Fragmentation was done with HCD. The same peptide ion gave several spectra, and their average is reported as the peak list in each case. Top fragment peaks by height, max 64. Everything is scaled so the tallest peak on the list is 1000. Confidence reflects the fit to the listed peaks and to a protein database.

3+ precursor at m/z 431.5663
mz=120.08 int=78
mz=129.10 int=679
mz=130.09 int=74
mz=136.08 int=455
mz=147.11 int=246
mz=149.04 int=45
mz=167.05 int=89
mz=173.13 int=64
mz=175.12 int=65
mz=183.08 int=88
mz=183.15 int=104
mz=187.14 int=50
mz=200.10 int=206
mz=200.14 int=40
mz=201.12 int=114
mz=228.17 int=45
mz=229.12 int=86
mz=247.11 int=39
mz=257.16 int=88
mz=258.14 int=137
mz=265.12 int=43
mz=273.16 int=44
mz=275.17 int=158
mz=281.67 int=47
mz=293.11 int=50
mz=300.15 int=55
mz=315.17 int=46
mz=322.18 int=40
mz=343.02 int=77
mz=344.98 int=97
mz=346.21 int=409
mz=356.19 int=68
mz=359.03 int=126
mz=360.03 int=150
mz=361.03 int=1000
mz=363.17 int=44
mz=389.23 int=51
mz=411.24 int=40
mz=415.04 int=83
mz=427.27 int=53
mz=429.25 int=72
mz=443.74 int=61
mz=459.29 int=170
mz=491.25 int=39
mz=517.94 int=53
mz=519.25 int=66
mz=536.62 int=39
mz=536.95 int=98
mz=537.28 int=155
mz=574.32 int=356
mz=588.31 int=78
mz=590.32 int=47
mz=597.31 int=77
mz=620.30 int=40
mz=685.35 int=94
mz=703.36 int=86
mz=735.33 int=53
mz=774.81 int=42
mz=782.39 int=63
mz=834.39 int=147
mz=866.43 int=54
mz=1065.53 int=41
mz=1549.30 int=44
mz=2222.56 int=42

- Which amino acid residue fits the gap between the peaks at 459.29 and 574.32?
  Observed 115.03, residue mass 115.03, matched to aspartate (D).

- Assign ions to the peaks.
  129.10 -> y1-H2O, 130.09 -> y1-NH3, 136.08 -> immonium Y, 147.11 -> y1, 228.17 -> b2, 257.16 -> y2-H2O, 258.14 -> y2-NH3, 275.17 -> y2, 300.15 -> int. DIA, 346.21 -> y3, 363.17 -> int. AQY, 427.27 -> b4, 459.29 -> y4, 491.25 -> int. KAQY, 574.32 -> y5, 588.31 -> y10-H2O++, 590.32 -> b5, 597.31 -> y10++, 685.35 -> y6-H2O, 703.36 -> y6, 834.39 -> b7, 866.43 -> y7, 1065.53 -> y9

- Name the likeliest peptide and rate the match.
  VKAQYEDIAQK
How sure: firm, 99%
Close rivals: none

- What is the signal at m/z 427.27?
  The signal at m/z 427.27 is annotated b4: the first 4 residues (VKAQ), charge 1+.

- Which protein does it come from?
  Keratin, type II cytoskeletal 1 (KRT1, P04264), residues 354 to 364.